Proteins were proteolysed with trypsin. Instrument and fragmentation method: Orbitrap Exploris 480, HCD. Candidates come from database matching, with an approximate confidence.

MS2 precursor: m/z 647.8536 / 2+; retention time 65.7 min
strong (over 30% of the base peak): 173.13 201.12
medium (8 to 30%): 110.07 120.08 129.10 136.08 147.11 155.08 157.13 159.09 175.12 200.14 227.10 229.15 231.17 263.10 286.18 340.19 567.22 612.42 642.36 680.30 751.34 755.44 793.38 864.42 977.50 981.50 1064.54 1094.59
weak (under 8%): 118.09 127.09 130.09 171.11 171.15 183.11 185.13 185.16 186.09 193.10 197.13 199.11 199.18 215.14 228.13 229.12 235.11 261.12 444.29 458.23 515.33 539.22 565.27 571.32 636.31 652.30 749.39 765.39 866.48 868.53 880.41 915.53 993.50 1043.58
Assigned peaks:
mz,ion
118.09,y1+
231.17,y2+
866.48,y8+
981.50,y9+
1094.59,y10+
201.12,b2+
880.41,b8+
993.50,b9+
1064.54,b10+
183.11,b2-H2O+
173.13,a2+
110.07,imm H
Suggested sequence: SLLDGQEHIALV (confident, 99%)
Modified residues: none | Elemental formula: C57H95N15O19 | Calculated mass: 1293.6929 Da | Error: -0.2 ppm | Explained intensity: 32% | Cleavages seen: 7 of 11 | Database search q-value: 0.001 | Termini: one end was not made by the enzyme